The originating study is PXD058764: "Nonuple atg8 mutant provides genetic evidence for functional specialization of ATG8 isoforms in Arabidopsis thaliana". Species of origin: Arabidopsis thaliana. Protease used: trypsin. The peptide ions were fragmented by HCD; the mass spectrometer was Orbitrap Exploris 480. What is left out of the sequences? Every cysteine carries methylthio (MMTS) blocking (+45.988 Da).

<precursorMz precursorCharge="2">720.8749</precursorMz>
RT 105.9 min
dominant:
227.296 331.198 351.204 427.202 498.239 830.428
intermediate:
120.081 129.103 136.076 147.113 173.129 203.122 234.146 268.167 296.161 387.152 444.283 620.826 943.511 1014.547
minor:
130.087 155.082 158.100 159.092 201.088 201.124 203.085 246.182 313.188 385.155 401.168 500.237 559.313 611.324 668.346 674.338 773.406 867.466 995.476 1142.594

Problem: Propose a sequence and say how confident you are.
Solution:
- [-17.0265]-QAIMAIGVDDIPSK, probability 99%

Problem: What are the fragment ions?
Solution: y1 = 147.113; y2 = 234.146; y3 = 331.198; y4 = 444.283; y5 = 559.313; y6 = 674.338; y7 = 773.406; y8 = 830.428; y9 = 943.511; y10 = 1014.547; b3 = 296.161; b4 = 427.202; b5 = 498.239; b6 = 611.324; b7 = 668.346; y1-H2O = 129.103; y1-NH3 = 130.087; y3-H2O = 313.188; a2 = 155.082; a3 = 268.167; int MA = 203.085; int GVDD = 387.152